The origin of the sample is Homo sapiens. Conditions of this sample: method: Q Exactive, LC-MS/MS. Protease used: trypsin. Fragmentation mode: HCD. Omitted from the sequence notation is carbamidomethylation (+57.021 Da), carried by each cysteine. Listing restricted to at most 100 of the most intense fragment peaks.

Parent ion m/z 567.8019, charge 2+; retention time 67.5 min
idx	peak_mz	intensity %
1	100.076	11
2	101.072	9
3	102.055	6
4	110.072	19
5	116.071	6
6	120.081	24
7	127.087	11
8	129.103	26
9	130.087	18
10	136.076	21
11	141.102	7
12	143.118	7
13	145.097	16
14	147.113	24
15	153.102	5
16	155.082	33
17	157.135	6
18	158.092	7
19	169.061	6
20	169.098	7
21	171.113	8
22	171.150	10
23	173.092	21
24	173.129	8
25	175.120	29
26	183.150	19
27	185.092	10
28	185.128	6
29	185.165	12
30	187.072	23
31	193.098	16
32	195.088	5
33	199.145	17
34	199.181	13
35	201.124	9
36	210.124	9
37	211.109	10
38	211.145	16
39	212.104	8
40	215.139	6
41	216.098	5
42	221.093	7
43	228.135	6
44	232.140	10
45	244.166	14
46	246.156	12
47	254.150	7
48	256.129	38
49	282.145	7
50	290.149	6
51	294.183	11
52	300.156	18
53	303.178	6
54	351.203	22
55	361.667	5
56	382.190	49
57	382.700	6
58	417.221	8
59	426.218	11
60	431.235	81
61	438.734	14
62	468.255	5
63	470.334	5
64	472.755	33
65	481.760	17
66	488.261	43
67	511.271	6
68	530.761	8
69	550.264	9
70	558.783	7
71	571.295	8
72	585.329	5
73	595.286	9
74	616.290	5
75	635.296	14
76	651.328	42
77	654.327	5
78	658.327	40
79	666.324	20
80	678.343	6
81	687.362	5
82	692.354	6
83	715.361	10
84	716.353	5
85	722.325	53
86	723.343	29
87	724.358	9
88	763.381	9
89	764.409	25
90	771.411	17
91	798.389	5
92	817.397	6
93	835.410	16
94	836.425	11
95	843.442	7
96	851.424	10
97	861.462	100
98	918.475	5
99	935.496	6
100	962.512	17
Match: ATTPLYHGFK
Est. probability: 99%
Mods: none; Backbone bonds with an ion: 8 of 9; From protein: E3 ubiquitin-protein ligase UBR4 (UBR4, Q5T4S7); Species: Homo sapiens; Neutral mass: 1133.589 Da; Residues whose order the peaks leave open: A1-T2
Assigned peaks: 110.072 is H immonium; 120.081 is F immonium; 129.103 is y1-H2O; 130.087 is y1-NH3; 136.076 is Y immonium; 145.097 is a2; 147.113 is y1; 155.082 is b2-H2O; 173.092 is b2; 183.150 is int PL-CO; 195.088 is int HG; 211.145 is int PL; 256.129 is b3-H2O; 282.145 is int TTP-H2O; 294.183 is y2; 300.156 is int TTP; 351.203 is y3; 431.235 is y7²⁺; 472.755 is y8-H2O²⁺; 481.760 is y8²⁺; 488.261 is y4; 651.328 is y5; 715.361 is int PLYHGF; 764.409 is y6; 861.462 is y7; 962.512 is y8